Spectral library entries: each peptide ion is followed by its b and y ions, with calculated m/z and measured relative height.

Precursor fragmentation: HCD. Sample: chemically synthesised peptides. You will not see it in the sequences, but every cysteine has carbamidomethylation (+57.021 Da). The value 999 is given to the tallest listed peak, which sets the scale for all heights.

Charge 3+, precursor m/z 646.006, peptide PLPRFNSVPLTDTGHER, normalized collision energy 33
175.119 / 100 [y1]; 211.144 / 320 [b2]; 300.148 / 30 [y5²⁺]; 304.162 / 30 [y2]; 363.208 / 50 [b6²⁺];
406.724 / 200 [b7²⁺]; 408.186 / 80 [y7²⁺]; 441.220 / 20 [y3]; 456.259 / 30 [b8²⁺]; 464.728 / 40 [y8²⁺];
498.242 / 100 [y4]; 513.254 / 300 [y9²⁺]; 599.290 / 450 [y5]; 714.317 / 220 [y6]; 725.409 / 50 [b6];
812.441 / 490 [b7]; 815.364 / 619 [y7]; 863.437 / 380 [y15²⁺]; 911.510 / 539 [b8]; 919.979 / 40 [y16²⁺];
928.448 / 220 [y8]; 1025.501 / 999 [y9]; 1121.647 / 30 [b10]

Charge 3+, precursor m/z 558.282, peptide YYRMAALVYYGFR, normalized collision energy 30
175.119 / 80 [y1]; 271.640 / 40 [y4²⁺]; 322.187 / 30 [y2]; 327.134 / 10 [b2]; 353.171 / 50 [y5²⁺];
378.679 / 30 [b6²⁺]; 379.209 / 380 [y3]; 435.221 / 40 [b7²⁺]; 483.235 / 40 [b3]; 542.272 / 659 [y4];
685.313 / 50 [b5]; 705.336 / 999 [y5]; 756.350 / 380 [b6]; 804.404 / 260 [y6]; 869.434 / 719 [b7];
917.488 / 30 [y7]; 968.502 / 320 [b8]; 1131.566 / 70 [b9]

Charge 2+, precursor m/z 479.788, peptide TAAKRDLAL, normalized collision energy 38
132.102 / 250 [y1]; 173.092 / 509 [b2]; 203.139 / 140 [y2]; 244.129 / 20 [b3]; 322.180 / 160 [b6²⁺];
358.227 / 20 [y6²⁺]; 378.722 / 60 [b7²⁺]; 393.745 / 80 [y7²⁺]; 414.240 / 30 [b8²⁺]; 429.264 / 130 [y8²⁺];
528.325 / 20 [b5]; 587.351 / 170 [y5]; 643.352 / 210 [b6]; 715.446 / 320 [y6]; 756.436 / 80 [b7];
786.483 / 999 [y7]; 827.473 / 100 [b8]; 857.520 / 200 [y8]

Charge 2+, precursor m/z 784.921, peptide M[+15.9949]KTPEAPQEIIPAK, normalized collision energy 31
147.113 / 120 [y1]; 218.150 / 70 [y2]; 276.138 / 999 [b2]; 315.203 / 899 [y3]; 377.185 / 649 [b3];
428.287 / 130 [y4]; 450.218 / 20 [b8²⁺]; 514.740 / 100 [b9²⁺]; 541.371 / 40 [y5]; 571.282 / 40 [b10²⁺];
596.832 / 60 [y11²⁺]; 603.281 / 40 [b5]; 647.356 / 40 [y12²⁺]; 670.413 / 30 [y6]; 674.318 / 90 [b6];
895.525 / 290 [y8]; 899.429 / 10 [b8]; 966.562 / 120 [y9]; 1028.472 / 60 [b9]; 1095.604 / 40 [y10];
1141.556 / 60 [b10]; 1192.657 / 999 [y11]; 1254.640 / 140 [b11]; 1293.705 / 260 [y12]

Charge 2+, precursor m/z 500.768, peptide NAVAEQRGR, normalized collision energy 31
175.119 / 999 [y1]; 186.087 / 779 [b2]; 232.140 / 195 [y2]; 258.654 / 467 [y4²⁺]; 285.156 / 610 [b3];
356.193 / 117 [b4]; 358.694 / 104 [y6²⁺]; 408.228 / 298 [y7²⁺]; 443.746 / 415 [y8²⁺]; 516.300 / 324 [y4];
645.343 / 169 [y5]; 716.380 / 363 [y6]; 769.395 / 52 [b7]; 815.448 / 143 [y7]; 826.417 / 78 [b8]

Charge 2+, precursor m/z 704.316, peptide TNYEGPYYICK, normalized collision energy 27
147.113 / 80 [y1]; 216.098 / 999 [b2]; 307.143 / 360 [y2]; 379.161 / 270 [b3]; 420.228 / 200 [y3];
422.207 / 20 [y6²⁺]; 450.718 / 30 [y7²⁺]; 508.204 / 80 [b4]; 565.225 / 30 [b5]; 583.291 / 150 [y4];
596.771 / 60 [y9²⁺]; 746.354 / 30 [y5]; 843.407 / 280 [y6]; 900.428 / 919 [y7]; 1029.471 / 400 [y8];
1192.534 / 440 [y9]; 1306.577 / 10 [y10]

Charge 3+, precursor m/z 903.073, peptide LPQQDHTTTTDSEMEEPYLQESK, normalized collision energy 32
147.113 / 102 [y1]; 211.144 / 77 [b2]; 234.145 / 179 [y2]; 363.187 / 102 [y3]; 432.727 / 128 [y7²⁺];
491.246 / 230 [y4]; 604.330 / 205 [y5]; 619.786 / 230 [b11²⁺]; 663.302 / 154 [b12²⁺]; 727.823 / 128 [b13²⁺];
767.393 / 102 [y6]; 820.395 / 51 [b7]; 864.446 / 999 [y7]; 993.489 / 205 [y8]; 1022.490 / 77 [b9];
1122.531 / 282 [y9]; 1123.538 / 154 [b10]; 1238.565 / 102 [b11]; 1253.572 / 179 [y10]; 1325.597 / 77 [b12];
1454.639 / 77 [b13]

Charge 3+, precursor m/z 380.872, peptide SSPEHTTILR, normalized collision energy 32
175.071 / 390 [b2]; 175.119 / 440 [y1]; 288.203 / 320 [y2]; 370.724 / 490 [y6²⁺]; 401.287 / 330 [y3];
435.246 / 80 [y7²⁺]; 483.772 / 190 [y8²⁺]; 502.335 / 599 [y4]; 527.288 / 30 [y9²⁺]; 603.382 / 999 [y5];
740.441 / 539 [y6]; 869.484 / 250 [y7]

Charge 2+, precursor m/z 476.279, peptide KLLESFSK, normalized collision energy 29
147.113 / 154 [y1]; 234.145 / 226 [y2]; 242.186 / 72 [b2]; 355.270 / 41 [b3]; 381.213 / 82 [y3];
468.245 / 360 [y4]; 484.313 / 21 [b4]; 571.345 / 31 [b5]; 597.288 / 237 [y5]; 710.372 / 999 [y6];
718.413 / 51 [b6]; 805.445 / 103 [b7]; 823.456 / 752 [y7]

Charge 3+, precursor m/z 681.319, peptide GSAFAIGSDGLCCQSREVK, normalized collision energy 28
145.061 / 20 [b2]; 147.113 / 40 [y1]; 216.098 / 50 [b3]; 246.181 / 50 [y2]; 363.166 / 50 [b4];
434.203 / 120 [b5]; 533.742 / 10 [y8²⁺]; 547.287 / 40 [b6]; 618.357 / 10 [y5]; 618.795 / 160 [y10²⁺];
676.308 / 50 [y11²⁺]; 719.824 / 130 [y12²⁺]; 748.335 / 999 [y13²⁺]; 804.877 / 729 [y14²⁺]; 840.396 / 769 [y15²⁺];
906.446 / 20 [y7]; 913.930 / 250 [y16²⁺]; 949.448 / 60 [y17²⁺]; 1066.477 / 30 [y8]; 1236.582 / 20 [y10]

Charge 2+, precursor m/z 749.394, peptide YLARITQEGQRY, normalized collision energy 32
277.155 / 70 [b2]; 348.192 / 20 [b3]; 504.293 / 40 [b4]; 523.262 / 110 [y4]; 611.320 / 20 [y10²⁺];
617.377 / 20 [b5]; 652.305 / 20 [y5]; 658.857 / 110 [b11²⁺]; 667.862 / 999 [y11²⁺]; 718.425 / 20 [b6];
780.363 / 40 [y6]; 846.483 / 30 [b7]; 881.411 / 110 [y7]; 975.526 / 120 [b8]; 994.495 / 90 [y8];
1032.547 / 30 [b9]; 1160.606 / 30 [b10]